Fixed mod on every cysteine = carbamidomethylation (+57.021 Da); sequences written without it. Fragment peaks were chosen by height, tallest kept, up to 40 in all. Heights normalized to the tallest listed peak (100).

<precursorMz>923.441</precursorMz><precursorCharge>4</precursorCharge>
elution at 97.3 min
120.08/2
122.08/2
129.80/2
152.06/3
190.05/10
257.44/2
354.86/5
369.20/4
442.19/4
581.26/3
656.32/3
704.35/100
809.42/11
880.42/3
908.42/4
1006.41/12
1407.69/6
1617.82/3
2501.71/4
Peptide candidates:
- ERPES[+79.9663]PMVPSEQVVEEAVPLPPQALTTSQDGHR - low
Fragment assignments:
369.20 y3
1407.69 y13
704.35 y13++
1617.82 y15
809.42 y15++
1006.41 b8
581.26 b5-H3PO4
908.42 b8-H3PO4
442.19 int PSEQ

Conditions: Sampled organism(s): Homo sapiens. The study asks how bone marrow adipocytes change the signalling of acute lymphoblastic leukaemia cells. Nalm-6 cells were co-cultured with 3T3-L1 adipocytes or pre-adipocytes for 24 or 72 h, then profiled by label-free phosphoproteomics. There were two biological replicates per condition, each injected twice. Sample details: strain: Nalm-6; material: leukaemia cells isolated from co-culture; health: acute lymphoblastic leukaemia; medium: RPMI 1640 with 10% FBS; extract: phosphopeptides (TiO2 enrichment). Enzyme: trypsin. Data acquired on Q Exactive.